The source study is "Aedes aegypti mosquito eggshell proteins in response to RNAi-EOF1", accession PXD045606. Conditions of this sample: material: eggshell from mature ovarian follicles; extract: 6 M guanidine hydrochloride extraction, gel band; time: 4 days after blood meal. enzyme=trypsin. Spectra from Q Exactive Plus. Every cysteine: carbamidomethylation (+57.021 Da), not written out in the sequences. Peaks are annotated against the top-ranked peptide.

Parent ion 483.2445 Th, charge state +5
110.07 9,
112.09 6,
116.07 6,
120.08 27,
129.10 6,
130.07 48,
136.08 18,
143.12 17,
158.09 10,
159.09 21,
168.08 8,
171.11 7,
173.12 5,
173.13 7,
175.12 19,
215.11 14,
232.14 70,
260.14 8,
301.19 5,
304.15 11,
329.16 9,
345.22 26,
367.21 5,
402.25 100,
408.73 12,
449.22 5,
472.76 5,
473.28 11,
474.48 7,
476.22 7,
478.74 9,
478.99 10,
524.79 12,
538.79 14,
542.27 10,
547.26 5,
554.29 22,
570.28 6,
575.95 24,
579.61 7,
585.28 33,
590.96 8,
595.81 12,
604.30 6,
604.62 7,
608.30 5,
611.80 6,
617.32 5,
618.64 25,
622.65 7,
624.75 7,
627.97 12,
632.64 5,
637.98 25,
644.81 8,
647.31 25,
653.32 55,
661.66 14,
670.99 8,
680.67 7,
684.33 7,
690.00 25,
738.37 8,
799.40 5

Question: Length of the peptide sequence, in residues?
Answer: It contains 20 residues.

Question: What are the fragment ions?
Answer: 175.12 y1, 232.14 y2, 345.22 y3, 173.12 y3++, 402.25 y4, 473.28 y5, 472.76 y8++, 554.29 y9++, 611.80 y10++, 622.65 y15+++, 329.16 b3, 476.22 b4, 547.26 b5, 408.73 b7++, 538.79 b9++, 595.81 b10++, 653.32 b11++, 542.27 b13+++, 585.28 b14+++, 647.31 b15+++, 670.99 b16+++, 690.00 b17+++, 158.09 y1-NH3, 215.11 y2-NH3, 644.81 b11-NH3++, 143.12 internal GL-CO, 171.11 internal GL, 449.22 internal YRE, 112.09 imm R-NH3, 120.08 imm F, 136.08 imm Y, 159.09 imm W

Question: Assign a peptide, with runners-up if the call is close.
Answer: GRDFALRPYNDYREWAGLGR - 99%